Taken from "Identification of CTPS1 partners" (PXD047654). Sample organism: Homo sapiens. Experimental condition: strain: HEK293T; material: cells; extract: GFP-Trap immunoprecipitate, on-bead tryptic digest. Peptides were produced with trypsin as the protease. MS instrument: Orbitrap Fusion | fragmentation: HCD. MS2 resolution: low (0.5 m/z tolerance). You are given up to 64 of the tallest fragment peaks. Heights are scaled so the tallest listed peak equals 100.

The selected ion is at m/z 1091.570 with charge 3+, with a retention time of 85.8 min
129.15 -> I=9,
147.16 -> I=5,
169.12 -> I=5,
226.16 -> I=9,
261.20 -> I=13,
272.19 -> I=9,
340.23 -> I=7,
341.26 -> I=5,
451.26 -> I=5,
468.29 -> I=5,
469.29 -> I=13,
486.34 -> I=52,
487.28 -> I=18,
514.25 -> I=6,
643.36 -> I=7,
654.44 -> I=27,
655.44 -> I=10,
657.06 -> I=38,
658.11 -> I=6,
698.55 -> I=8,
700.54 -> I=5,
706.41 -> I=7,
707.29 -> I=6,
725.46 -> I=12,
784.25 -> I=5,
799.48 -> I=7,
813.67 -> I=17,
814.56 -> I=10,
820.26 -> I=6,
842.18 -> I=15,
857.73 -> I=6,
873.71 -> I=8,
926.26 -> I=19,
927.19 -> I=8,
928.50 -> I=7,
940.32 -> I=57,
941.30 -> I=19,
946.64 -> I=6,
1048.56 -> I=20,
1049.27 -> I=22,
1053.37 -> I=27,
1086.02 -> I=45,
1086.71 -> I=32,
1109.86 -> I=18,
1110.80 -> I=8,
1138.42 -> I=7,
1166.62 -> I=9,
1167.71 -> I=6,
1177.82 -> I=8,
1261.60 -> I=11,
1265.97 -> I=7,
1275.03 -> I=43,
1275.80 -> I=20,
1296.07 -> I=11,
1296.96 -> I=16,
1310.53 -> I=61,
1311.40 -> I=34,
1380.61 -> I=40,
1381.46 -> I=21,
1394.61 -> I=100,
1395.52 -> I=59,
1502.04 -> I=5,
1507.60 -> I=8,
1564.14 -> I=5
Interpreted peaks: 129.15 (a1 or y1-H2O), 147.16 (y1), 261.20 (y2), 272.19 (b2), 468.29 (y4-H2O), 469.29 (y4-NH3), 486.34 (y4), 487.28 (y4+i), 514.25 (b4), 654.44 (y6), 655.44 (y6+i), 657.06 (b10^2), 700.54 (b5), 706.41 (b11^2), 725.46 (y7), 799.48 (b6), 813.67 (b13^2), 842.18 (b14^2), 928.50 (b7), 940.32 (b16^2), 1053.37 (b18^2), 1109.86 (b19^2), 1138.42 (b20^2), 1166.62 (b21^2), 1275.03 (b23^2), 1310.53 (b24^2), 1380.61 (y26^2), 1394.61 (y14), 1395.52 (y14+i), 1564.14 (b29^2)
Proposed peptides:
#1 RDLEWVERLDVTLGPVPEIGGSEAPAPQNK, 99%
Mods: none | Chemical formula: C144H230N40O47 | Calculated monoisotopic mass: 3271.6837 Da | Intensity explained: 63% | Protein's organism: Homo sapiens | Precursor neutral mass: 3271.688 Da | Stretches of unproven order: R1-D2, L3-E4, R8-D10, T12-L13, P15-V16, P17-E18, S22-E23, P25-A26, P27-Q28